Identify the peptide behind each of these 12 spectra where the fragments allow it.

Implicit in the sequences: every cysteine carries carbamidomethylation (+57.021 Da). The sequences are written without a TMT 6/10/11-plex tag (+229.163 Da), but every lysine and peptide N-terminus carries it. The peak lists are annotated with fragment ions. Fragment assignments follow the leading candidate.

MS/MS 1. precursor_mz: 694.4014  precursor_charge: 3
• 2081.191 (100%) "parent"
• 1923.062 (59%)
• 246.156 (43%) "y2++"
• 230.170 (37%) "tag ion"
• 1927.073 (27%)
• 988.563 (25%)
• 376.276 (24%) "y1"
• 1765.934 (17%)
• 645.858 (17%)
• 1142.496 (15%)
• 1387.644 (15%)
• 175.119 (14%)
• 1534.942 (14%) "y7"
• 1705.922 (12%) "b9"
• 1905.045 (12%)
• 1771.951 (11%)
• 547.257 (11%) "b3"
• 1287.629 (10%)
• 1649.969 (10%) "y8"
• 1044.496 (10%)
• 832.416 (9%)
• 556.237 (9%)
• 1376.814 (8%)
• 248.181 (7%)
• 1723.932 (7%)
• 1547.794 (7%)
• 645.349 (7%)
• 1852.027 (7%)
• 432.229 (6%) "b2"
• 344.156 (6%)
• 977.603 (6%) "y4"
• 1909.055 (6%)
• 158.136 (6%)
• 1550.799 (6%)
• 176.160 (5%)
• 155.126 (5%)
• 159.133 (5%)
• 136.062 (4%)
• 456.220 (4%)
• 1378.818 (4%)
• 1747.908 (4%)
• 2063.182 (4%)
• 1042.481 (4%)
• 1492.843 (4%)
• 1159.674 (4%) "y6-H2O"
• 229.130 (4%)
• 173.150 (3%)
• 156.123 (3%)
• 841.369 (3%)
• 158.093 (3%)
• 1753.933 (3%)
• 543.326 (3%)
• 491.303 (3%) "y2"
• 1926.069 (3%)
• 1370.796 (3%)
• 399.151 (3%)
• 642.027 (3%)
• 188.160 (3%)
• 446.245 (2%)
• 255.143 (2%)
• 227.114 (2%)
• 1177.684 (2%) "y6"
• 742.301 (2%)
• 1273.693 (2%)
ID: SDDKAEKEDK - near certain
Explained intensity: 40%; Bonds covered: 6 of 9; Order not fixed by the main ion series: S1-D2, A5-E6, K7-E8

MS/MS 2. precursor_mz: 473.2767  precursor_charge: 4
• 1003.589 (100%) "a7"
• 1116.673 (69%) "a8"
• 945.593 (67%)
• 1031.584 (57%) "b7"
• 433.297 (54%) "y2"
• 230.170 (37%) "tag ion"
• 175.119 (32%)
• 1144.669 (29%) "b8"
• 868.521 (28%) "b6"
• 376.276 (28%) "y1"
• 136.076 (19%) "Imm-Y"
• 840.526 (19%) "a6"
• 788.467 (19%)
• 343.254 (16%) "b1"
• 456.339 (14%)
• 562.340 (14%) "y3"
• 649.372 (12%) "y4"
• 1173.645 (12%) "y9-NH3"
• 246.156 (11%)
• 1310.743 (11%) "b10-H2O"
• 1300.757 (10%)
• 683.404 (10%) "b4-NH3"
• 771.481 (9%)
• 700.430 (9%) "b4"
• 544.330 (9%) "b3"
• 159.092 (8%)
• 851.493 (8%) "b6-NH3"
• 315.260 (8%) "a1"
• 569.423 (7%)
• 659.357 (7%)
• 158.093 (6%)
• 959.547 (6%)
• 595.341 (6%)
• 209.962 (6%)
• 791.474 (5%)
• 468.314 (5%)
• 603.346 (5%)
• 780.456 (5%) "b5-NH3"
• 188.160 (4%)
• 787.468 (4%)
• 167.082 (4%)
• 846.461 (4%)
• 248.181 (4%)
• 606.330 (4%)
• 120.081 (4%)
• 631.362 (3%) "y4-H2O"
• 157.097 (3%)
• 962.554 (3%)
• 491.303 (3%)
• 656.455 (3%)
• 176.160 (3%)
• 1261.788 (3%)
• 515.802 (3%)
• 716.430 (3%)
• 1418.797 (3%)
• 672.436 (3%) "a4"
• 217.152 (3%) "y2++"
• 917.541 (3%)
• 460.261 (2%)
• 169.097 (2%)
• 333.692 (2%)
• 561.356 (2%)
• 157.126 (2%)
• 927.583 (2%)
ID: LSNRPAYLPSEGK - near certain
Explained intensity: 66%; Bonds covered: 10 of 12; Order not fixed by the main ion series: S2-N3, P5-A6

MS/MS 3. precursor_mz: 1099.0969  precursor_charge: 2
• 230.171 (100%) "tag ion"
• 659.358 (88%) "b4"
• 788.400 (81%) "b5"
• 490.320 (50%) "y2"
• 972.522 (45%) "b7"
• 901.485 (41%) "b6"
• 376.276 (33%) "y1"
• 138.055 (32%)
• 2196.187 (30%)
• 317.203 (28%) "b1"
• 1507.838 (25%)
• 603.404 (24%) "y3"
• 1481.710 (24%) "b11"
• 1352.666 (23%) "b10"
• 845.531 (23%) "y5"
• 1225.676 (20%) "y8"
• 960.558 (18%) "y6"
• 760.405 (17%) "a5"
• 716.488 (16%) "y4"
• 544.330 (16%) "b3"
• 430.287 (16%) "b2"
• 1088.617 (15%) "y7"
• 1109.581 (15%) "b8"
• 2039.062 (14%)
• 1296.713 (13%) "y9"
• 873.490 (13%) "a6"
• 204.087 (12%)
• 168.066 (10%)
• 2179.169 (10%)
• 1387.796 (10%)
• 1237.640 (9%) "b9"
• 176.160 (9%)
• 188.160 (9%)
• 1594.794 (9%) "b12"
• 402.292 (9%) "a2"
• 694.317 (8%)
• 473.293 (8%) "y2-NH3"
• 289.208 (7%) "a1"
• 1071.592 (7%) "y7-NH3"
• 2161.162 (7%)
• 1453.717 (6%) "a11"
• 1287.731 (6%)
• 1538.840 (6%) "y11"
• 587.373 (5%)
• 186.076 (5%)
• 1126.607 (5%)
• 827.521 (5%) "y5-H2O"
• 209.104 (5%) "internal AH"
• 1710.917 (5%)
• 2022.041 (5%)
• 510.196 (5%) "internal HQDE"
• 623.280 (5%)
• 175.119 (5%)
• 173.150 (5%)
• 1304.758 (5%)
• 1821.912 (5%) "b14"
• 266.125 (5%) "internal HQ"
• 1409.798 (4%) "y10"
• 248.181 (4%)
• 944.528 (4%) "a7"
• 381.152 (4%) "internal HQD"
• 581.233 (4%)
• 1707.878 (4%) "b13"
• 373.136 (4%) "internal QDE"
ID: SLNDEIAHQDELINK - near certain
Explained intensity: 78%; Bonds covered: 14 of 14; Order not fixed by the main ion series: none

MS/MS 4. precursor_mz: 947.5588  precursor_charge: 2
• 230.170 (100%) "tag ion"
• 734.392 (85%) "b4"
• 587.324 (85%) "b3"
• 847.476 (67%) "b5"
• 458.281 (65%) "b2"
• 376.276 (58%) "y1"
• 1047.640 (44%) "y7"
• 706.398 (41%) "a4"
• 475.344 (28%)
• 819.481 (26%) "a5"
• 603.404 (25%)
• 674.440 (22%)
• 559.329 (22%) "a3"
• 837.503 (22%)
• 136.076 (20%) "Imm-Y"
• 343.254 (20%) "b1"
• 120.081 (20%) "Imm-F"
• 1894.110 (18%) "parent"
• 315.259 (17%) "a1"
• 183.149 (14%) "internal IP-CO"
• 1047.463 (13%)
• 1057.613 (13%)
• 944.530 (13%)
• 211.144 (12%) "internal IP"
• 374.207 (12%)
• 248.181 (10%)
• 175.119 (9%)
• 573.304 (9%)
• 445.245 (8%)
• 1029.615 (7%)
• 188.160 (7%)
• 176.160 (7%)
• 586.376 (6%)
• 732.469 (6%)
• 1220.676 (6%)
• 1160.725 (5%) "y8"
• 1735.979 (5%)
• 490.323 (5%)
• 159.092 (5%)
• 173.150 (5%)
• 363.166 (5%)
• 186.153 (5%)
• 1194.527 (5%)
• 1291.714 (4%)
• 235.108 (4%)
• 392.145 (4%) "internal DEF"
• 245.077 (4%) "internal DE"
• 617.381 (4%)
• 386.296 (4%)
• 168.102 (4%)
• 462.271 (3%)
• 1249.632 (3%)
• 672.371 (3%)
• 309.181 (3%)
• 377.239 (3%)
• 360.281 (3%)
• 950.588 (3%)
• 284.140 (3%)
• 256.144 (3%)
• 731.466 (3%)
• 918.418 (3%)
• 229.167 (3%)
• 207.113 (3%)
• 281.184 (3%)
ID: LDEFIYGQIPLK - likely

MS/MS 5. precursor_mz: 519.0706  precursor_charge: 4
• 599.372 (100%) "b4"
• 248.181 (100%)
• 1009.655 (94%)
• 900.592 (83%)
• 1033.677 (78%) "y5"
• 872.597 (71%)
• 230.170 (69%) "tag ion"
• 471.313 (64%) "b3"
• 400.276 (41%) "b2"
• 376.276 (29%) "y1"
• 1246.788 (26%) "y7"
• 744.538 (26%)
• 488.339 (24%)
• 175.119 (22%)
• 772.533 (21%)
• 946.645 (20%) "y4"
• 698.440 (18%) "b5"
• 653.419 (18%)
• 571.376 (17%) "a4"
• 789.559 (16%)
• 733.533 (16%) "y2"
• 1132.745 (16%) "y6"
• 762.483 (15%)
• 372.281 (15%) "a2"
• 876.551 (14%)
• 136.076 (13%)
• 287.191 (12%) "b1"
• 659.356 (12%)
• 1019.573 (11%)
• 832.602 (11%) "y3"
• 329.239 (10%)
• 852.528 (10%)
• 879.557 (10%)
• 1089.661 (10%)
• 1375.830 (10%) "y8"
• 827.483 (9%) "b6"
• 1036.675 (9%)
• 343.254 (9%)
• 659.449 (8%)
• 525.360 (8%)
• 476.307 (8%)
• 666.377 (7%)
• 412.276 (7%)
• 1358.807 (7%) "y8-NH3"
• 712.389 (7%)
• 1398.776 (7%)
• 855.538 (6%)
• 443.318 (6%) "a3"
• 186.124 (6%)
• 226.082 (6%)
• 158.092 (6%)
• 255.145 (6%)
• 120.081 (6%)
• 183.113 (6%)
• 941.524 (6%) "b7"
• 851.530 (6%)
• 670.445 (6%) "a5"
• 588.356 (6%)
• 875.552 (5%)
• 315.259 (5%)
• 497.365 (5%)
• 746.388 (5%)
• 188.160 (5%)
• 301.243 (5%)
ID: GIAQVENVSNVKK - near certain
Explained intensity: 44%; Bonds covered: 12 of 12; Order not fixed by the main ion series: none

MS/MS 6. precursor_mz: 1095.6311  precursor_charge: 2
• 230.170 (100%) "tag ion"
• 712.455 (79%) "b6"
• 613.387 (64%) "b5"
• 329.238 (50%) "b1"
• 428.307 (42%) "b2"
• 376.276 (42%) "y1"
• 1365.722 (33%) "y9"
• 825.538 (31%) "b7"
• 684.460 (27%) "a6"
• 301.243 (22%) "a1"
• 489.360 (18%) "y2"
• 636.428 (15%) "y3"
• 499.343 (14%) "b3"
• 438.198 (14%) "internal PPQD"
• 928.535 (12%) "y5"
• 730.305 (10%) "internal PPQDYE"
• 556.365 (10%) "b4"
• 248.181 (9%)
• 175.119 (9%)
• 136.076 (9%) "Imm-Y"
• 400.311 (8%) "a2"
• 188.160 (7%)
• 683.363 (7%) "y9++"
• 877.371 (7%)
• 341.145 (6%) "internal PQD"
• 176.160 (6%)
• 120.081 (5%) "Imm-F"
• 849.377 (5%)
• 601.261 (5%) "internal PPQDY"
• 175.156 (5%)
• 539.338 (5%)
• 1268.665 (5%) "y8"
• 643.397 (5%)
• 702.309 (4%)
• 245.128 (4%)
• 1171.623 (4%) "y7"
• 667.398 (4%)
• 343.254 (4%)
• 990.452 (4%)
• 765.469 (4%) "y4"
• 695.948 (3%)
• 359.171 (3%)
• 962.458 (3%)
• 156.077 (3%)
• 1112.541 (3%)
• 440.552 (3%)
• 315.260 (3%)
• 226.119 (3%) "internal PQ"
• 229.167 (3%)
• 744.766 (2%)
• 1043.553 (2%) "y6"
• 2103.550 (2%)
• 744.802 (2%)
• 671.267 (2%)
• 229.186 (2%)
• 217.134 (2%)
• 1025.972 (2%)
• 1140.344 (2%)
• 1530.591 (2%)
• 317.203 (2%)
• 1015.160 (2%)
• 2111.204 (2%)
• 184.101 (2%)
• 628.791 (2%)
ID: VVAGGVIPPQDYEFLK - near certain
Explained intensity: 83%; Bonds covered: 15 of 15; Order not fixed by the main ion series: none

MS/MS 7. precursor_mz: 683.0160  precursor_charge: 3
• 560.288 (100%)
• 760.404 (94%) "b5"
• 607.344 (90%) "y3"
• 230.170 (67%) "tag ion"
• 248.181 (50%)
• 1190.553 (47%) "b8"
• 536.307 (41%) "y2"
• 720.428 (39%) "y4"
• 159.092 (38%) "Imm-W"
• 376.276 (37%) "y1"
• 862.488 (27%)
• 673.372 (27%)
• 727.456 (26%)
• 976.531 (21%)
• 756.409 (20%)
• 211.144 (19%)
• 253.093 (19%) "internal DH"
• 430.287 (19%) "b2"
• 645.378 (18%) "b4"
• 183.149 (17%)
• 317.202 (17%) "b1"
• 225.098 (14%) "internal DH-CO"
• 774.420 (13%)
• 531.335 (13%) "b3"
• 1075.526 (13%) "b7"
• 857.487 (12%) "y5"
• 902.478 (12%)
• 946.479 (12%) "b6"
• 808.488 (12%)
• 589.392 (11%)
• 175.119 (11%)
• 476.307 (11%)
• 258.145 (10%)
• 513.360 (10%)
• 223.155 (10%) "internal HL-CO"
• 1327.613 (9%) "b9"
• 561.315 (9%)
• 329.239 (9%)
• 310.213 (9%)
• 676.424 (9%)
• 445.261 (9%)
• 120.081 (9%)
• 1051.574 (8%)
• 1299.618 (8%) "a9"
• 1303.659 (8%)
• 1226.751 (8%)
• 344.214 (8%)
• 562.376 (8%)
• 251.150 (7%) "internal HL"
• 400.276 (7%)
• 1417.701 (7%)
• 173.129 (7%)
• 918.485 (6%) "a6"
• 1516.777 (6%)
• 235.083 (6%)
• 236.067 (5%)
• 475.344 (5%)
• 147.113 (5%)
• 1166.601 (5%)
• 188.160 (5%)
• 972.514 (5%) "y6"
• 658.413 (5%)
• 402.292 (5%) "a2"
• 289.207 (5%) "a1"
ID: SLTNDWEDHLACK - near certain
Explained intensity: 54%; Bonds covered: 12 of 12; Order not fixed by the main ion series: none

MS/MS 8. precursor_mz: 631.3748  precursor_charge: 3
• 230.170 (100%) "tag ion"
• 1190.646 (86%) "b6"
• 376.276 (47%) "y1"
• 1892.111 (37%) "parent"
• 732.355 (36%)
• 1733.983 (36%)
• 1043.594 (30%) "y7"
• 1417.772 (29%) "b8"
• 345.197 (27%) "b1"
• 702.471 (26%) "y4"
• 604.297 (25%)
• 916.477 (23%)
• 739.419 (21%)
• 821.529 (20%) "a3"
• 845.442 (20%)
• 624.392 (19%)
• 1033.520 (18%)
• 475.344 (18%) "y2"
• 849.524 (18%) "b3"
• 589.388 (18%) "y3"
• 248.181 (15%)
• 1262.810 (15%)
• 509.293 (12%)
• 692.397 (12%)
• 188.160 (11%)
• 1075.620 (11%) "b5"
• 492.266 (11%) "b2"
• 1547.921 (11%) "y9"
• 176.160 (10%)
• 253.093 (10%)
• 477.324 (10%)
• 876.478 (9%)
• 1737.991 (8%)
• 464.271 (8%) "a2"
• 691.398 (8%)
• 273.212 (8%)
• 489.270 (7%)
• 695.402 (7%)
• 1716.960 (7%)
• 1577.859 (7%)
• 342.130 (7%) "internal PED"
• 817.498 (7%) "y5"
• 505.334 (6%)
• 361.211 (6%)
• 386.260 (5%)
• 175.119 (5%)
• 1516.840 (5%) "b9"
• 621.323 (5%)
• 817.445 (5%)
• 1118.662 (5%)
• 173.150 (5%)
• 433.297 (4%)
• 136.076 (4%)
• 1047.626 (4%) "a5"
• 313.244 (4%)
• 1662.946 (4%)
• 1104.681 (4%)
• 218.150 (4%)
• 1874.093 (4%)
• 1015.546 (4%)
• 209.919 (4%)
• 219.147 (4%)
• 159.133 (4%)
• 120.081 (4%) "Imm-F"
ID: DFKPEDINVK - near certain
Explained intensity: 54%; Bonds covered: 8 of 9; Order not fixed by the main ion series: P4-E5

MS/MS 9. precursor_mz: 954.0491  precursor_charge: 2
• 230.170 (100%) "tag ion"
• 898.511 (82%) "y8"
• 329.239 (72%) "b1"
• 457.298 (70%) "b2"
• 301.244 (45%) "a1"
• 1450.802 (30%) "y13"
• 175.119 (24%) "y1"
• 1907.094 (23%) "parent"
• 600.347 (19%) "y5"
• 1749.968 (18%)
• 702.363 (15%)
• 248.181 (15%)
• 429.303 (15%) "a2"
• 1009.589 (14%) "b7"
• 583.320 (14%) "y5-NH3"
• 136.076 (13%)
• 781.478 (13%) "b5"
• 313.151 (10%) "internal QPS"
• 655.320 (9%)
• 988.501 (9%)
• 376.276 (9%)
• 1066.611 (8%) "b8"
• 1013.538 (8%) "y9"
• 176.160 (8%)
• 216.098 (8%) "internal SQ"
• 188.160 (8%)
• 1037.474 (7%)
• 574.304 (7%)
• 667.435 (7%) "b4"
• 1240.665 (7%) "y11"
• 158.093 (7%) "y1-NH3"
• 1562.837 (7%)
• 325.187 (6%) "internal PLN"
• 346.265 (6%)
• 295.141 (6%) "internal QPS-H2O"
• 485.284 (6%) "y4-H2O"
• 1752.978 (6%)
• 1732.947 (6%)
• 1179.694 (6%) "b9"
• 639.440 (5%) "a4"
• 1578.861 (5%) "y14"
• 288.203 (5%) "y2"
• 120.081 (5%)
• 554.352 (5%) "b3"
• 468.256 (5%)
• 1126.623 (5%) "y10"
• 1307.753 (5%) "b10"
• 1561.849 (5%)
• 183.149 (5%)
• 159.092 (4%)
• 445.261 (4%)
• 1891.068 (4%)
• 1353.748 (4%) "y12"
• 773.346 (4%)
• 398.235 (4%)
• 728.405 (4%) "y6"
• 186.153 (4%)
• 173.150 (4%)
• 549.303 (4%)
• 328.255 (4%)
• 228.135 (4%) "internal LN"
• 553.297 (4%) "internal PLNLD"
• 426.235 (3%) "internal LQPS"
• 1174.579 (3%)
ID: VQPLNLDGLQPSQLR - near certain
Explained intensity: 76%; Bonds covered: 12 of 14; Order not fixed by the main ion series: P11-Q13

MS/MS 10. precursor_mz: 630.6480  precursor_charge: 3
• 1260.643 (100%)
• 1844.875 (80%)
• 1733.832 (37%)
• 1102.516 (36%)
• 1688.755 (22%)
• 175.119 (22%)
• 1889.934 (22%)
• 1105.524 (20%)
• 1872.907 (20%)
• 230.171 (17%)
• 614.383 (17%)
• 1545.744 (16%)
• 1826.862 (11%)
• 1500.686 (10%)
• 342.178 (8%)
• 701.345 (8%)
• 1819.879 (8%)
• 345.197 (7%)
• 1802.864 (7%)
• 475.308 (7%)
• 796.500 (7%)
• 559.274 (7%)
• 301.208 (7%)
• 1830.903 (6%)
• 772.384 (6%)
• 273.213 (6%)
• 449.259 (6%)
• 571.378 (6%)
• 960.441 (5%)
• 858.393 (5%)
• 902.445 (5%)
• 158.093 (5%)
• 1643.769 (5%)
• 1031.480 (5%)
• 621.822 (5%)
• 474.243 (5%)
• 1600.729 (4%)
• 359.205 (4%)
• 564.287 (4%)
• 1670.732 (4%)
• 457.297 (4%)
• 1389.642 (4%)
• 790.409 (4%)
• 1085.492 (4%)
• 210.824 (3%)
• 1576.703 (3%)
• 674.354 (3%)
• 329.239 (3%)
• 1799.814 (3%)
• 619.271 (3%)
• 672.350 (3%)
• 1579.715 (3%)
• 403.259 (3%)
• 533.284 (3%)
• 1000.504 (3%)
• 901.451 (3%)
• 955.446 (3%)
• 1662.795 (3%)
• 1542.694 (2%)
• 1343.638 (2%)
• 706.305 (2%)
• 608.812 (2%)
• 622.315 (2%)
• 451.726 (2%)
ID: no confident match

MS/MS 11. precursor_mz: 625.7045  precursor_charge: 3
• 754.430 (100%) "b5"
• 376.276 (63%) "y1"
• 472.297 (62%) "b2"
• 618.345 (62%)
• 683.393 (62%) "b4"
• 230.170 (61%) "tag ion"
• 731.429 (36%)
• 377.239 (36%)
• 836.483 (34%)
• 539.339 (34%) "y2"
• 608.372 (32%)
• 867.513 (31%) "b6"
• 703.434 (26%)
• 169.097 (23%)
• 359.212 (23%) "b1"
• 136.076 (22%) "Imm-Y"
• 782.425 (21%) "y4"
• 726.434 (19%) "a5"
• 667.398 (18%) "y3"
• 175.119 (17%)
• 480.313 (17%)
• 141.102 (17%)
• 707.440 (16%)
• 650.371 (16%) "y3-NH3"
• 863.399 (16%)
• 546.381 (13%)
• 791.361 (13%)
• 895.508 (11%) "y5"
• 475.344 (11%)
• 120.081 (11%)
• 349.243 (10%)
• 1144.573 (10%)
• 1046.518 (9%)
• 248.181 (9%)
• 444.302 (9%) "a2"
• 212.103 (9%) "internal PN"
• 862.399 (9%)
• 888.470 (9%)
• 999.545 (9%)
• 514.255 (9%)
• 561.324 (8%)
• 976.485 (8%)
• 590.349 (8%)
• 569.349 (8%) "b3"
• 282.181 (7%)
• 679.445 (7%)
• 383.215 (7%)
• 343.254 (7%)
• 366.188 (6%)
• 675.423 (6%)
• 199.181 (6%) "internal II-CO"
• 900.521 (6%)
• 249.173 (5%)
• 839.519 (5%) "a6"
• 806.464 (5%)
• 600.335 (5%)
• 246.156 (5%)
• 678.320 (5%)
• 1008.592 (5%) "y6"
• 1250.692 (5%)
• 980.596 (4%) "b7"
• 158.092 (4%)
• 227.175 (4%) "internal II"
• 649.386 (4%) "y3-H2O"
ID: EIPNAIILDQYK - near certain
Explained intensity: 52%; Bonds covered: 11 of 11; Order not fixed by the main ion series: none

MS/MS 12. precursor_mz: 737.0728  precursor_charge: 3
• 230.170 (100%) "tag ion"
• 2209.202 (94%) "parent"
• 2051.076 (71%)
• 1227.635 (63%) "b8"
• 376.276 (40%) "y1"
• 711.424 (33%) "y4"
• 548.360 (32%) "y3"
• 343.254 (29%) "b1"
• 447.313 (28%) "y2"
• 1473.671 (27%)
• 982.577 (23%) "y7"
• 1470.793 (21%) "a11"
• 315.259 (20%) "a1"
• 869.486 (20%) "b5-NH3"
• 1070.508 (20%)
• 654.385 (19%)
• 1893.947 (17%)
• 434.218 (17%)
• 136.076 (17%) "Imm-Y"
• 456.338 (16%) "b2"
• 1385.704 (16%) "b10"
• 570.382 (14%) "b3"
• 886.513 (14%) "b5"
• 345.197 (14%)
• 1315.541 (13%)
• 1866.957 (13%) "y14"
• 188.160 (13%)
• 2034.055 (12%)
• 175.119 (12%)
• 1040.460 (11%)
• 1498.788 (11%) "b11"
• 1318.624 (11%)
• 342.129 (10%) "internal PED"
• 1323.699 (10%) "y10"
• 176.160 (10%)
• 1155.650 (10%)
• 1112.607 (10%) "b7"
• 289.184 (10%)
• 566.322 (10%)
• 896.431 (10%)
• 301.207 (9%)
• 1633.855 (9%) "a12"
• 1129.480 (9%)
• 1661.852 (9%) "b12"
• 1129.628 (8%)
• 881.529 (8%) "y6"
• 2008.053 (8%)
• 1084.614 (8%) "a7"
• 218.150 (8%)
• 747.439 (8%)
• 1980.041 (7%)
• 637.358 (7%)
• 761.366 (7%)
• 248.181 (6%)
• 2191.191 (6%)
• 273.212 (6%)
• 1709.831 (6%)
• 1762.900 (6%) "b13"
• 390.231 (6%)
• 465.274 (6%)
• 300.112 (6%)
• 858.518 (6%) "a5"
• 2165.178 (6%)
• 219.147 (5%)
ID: ILNCRPEDTGIYTAK - near certain
Explained intensity: 61%; Bonds covered: 12 of 14; Order not fixed by the main ion series: C4-R5, P6-E7

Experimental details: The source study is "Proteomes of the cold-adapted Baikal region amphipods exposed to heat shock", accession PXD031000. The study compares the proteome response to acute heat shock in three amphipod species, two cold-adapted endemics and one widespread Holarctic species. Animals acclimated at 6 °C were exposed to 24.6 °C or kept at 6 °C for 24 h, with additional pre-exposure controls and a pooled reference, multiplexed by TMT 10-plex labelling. The peptides result from digestion with trypsin. The mass spectrometer used for acquisition was Q Exactive. Note that fragments of known charge are reported as if singly charged.